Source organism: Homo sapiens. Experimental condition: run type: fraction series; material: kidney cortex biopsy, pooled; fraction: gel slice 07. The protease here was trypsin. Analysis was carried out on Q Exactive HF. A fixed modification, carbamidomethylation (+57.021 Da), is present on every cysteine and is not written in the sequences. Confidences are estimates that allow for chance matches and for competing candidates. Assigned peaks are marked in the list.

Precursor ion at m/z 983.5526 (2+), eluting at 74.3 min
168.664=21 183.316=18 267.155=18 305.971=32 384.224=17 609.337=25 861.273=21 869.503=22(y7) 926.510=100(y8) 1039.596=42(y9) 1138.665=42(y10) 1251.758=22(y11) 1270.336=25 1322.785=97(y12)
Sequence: MTPSNIAIVLGPNLLWAR
Conf.: 90%
Mods: none | Explained intensity: 65% | Bonds covered: 6 of 17 | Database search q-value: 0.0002 | Protein: Rho GTPase-activating protein 17 (ARHGAP17, Q68EM7) | Position in protein: 394-411 | Organism: Homo sapiens | Order taken from the database: M1-I6, P12-R18